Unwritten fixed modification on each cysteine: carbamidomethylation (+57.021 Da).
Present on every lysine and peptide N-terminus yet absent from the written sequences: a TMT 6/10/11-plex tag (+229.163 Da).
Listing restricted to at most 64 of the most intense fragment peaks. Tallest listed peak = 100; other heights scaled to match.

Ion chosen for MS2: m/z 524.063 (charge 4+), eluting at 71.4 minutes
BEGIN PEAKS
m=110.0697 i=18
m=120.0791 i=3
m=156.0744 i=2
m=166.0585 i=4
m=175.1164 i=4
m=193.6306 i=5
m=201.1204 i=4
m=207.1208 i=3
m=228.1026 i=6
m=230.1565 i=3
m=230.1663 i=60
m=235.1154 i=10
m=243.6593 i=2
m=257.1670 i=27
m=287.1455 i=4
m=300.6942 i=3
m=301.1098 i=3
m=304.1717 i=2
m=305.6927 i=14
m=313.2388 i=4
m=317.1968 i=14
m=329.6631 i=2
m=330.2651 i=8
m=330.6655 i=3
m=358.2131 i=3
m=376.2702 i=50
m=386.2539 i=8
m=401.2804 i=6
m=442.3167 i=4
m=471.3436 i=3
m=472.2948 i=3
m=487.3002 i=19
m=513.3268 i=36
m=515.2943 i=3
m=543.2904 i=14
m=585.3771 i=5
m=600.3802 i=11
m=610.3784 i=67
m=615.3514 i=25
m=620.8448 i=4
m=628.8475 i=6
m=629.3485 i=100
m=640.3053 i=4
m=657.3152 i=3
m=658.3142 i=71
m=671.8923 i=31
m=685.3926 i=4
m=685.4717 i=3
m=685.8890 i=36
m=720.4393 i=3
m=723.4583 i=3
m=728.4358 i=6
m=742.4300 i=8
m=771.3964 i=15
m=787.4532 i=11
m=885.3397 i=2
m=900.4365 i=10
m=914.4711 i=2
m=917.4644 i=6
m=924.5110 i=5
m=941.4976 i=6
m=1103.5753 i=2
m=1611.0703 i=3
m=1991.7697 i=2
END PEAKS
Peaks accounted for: 376.2702 -> y1 | 513.3268 -> y2 | 257.1670 -> y2^2+ | 610.3784 -> y3 | 305.6927 -> y3^2+ | 723.4583 -> y4 | 317.1968 -> b1 | 543.2904 -> b3 | 658.3142 -> b4 | 771.3964 -> b5 | 900.4365 -> b6 | 629.3485 -> b7^2+ | 685.8890 -> b8^2+ | 742.4300 -> b9^2+ | 640.3053 -> b4-18 | 386.2539 -> a2 | 515.2943 -> a3 | 207.1208 -> int(PH-28) | 235.1154 -> int(PH) | 471.3436 -> int(KL) | 487.3002 -> int(EK) | 600.3802 -> int(LEK) | 941.4976 -> int(PEDLEK) | 110.0697 -> imm(H) | 230.1663 -> cleaved tag
Matches:
1. SPEDLEKLLPHK, 0.99
Monoisotopic mass: 2092.2501 Da
Share of listed intensity explained: 75%
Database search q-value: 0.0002
Neutral mass: 2092.223 Da

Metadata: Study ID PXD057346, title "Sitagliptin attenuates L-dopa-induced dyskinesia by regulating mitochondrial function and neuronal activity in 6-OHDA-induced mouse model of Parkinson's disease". The sample was obtained from Mus musculus. Sample conditions: run type: fraction series; material: striatum; mixed conditions: vehicle + L-dopa and sitagliptin + L-dopa; fraction: fraction 11. Digestion: trypsin. Fragment spectra were generated by HCD and measured on Orbitrap Exploris 240.